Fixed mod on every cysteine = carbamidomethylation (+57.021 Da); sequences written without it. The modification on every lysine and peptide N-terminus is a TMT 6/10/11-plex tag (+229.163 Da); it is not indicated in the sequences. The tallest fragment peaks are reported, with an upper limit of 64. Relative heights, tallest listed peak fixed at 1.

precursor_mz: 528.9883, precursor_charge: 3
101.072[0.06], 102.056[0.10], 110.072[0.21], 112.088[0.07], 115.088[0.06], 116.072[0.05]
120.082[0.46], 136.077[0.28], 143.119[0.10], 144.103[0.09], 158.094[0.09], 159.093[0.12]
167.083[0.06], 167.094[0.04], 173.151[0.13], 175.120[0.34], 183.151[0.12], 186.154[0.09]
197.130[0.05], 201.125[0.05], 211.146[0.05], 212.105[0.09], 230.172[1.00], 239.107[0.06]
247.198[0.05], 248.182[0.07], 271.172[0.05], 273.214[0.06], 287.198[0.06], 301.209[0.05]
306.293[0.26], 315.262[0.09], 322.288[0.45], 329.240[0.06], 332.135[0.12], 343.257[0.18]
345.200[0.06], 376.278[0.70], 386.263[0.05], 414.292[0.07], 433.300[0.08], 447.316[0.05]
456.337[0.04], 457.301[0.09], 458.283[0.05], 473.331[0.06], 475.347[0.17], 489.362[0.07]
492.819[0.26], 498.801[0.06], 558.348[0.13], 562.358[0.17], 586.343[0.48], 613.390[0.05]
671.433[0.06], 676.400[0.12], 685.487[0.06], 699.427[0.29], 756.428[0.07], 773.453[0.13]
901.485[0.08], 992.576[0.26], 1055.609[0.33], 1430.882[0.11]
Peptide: LNELIPNWK
Confidence: 0.99
Alternatives: none found
Modifications: only the fixed ones
Error: -0.7 ppm
Intensity explained: 40%
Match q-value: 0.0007
Neutral mass: 1583.943 Da
Specificity: one end was not made by the enzyme
Fragment ions:
  376.278 y1
  562.358 y2
  676.400 y3
  773.453 y4
  343.257 b1
  457.301 b2
  586.343 b3
  699.427 b4
  756.428 y4-NH3
  315.262 a1
  558.348 a3
  671.433 a4
  102.056 Imm-E
  159.093 Imm-W
  230.172 whole tag

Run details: The sample was prepared from Cupriavidus necator H16. Sample conditions: strain: H16; material: cells. The peptides come from proteins digested with trypsin. Instrument of acquisition: Q Exactive. The peak lists were processed by MaxQuant, which moves fragments of known charge to their 1+ m/z.